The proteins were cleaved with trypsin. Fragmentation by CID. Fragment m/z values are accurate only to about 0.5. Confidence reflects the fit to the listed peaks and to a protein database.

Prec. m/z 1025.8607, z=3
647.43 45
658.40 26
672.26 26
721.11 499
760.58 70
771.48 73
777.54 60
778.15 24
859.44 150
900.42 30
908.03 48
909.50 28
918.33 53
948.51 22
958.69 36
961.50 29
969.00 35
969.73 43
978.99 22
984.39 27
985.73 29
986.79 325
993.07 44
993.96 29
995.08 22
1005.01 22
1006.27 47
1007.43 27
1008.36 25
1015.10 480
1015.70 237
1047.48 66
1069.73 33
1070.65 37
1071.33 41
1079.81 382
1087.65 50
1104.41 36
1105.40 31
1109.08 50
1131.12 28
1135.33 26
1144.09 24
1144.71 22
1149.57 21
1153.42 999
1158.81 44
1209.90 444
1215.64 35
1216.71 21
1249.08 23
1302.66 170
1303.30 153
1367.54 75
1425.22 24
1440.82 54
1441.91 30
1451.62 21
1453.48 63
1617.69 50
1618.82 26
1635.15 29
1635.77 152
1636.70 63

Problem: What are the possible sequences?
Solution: VAGDEWLFEGPGTYIPQKEVVIEETIR (confidence 0.99)

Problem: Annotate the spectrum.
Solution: 647.43 y5, 859.44 y7, 958.69 y8, 1087.65 y9, 1440.82 y12, 721.11 y12^2+, 777.54 y13^2+, 909.50 y15^2+, 986.79 y17^2+, 1015.10 y18^2+, 1079.81 y19^2+, 1153.42 y20^2+, 1209.90 y21^2+, 1302.66 y22^2+, 771.48 b7, 1047.48 b9, 1104.41 b10, 1635.77 b15, 1109.08 b20^2+, 1105.40 b10 M+1, 1441.91 y12 M+1, 1636.70 b15 M+1

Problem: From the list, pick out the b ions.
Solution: b7, b9, b10, b15 and b20.

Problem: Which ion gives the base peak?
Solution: Identity of m/z 1153.42: y20^2+ - the last 20 residues (FEGPGTYIPQKEVVIEETIR), charge 2+.

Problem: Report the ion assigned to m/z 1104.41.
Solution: The ion observed at m/z 1104.41 is b10. It represents the first 10 residues (VAGDEWLFEG), charge 1+.

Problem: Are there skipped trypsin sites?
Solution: The sequence shows 1: after K18.